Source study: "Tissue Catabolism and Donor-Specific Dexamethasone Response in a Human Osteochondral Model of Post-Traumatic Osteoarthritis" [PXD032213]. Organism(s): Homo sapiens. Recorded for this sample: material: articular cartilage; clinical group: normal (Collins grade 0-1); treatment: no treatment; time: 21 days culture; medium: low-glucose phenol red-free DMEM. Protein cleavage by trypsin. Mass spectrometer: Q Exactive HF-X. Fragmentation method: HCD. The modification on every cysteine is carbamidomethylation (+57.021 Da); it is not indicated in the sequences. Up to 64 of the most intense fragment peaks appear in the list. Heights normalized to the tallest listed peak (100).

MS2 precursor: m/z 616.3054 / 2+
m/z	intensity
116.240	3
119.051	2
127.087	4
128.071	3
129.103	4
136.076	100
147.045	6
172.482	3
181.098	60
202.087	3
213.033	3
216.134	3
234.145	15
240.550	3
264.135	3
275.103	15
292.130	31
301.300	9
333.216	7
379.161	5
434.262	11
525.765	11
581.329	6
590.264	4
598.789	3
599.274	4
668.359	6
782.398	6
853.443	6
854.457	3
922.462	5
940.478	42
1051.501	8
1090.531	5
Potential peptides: {"YQSANSFTVSK": 0.99}
Mods: none
Theoretical neutral mass: 1230.5881 Da
Explained intensity: 71%
Precursor neutral mass: 1230.596 Da
Order not fixed by the main ion series: Y1-Q2, S10-K11
Annotated peaks:
immonium Y 136.08
y9 940.48
b2 292.13
y2 234.15
b2-NH3 275.10
y10-H2O 2+ 525.77
y4 434.26
y10-NH3 1051.50
y3 333.22
y7 782.40
y8 853.44
y5 581.33
y6 668.36
b3 379.16
y9-H2O 922.46
y1-H2O 129.10
a2 264.14
y2-H2O 216.13